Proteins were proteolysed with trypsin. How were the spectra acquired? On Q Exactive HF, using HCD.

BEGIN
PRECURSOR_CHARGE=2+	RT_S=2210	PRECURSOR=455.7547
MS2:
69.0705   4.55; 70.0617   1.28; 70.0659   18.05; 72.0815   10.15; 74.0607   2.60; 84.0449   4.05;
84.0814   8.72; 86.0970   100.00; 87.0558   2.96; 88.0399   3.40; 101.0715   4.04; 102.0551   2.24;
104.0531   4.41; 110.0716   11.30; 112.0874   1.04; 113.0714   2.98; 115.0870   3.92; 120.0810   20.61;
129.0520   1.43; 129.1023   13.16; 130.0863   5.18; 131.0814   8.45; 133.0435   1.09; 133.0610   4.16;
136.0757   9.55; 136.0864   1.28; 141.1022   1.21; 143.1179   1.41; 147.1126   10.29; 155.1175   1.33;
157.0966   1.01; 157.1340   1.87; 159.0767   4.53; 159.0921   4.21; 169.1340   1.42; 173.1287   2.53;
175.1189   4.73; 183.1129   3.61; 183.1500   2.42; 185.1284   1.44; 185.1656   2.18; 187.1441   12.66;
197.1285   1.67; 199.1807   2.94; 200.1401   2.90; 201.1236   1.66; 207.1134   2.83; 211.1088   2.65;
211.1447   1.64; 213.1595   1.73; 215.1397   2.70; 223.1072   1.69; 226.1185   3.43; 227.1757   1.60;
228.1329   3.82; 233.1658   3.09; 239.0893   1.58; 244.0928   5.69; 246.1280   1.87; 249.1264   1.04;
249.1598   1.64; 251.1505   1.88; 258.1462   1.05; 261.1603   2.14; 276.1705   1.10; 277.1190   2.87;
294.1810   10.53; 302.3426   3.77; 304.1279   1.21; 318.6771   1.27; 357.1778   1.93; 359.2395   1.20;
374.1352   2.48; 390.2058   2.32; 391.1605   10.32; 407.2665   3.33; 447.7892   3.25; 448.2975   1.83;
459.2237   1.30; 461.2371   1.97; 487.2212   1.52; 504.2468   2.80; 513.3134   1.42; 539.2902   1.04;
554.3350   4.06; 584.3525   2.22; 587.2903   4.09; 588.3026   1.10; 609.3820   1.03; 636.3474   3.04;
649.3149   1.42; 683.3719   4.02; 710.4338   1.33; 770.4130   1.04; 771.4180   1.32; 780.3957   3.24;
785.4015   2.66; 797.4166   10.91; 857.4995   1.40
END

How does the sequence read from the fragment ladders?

Precursor: m/z 455.7547; charge: 2+; neutral mass: 909.495 Da.

y series (read from the C-terminus; start 19.018, water plus a proton):
y1 147.1126: +128.0948 = K
y2 294.1810: +147.0684 = F
y3 407.2665: +113.0855 = L/I
y4 554.3350: +147.0685 = F
y5 683.3719: +129.0369 = E
y6 797.4166: +114.0447 = N
From the final y ion to the whole peptide (MH+): 113.09 = L/I

b ladder as read from the N-terminus, with a proton (1.007) as the base:
b2 228.1329: +227.1256 = a gap consistent with A + R, or L/I + N, or Q + V
b3 357.1778: +129.0449 = E
b4 504.2468: +147.0690 = F
From: last b ion; to: whole peptide (MH+ - H2O); difference: 388.24 = a gap, left open

Calculated mass 909.496 Da; matched peptide INEFLFK. Telling L from I takes more than these masses.

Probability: 0.99
Peaks accounted for:
86.0970,imm(L/I)
120.0810,imm(F)
129.1023,y1-H2O
797.4166,y6
294.1810,y2
391.1605,internal NEF
147.1126,y1
84.0814,imm(K-NH3)
244.0928,internal NE
130.0863,y1-NH3
554.3350,y4
84.0449,imm(E-H2O)
683.3719,y5
228.1329,b2
407.2665,y3
780.3957,y6-NH3
233.1658,internal FL-CO
87.0558,imm(N)
200.1401,a2
277.1190,internal EF
504.2468,b4
211.1088,b2-NH3
390.2058,y6-H2O^2
102.0551,imm(E)
261.1603,internal FL
357.1778,b3
487.2212,b4-NH3
276.1705,y2-H2O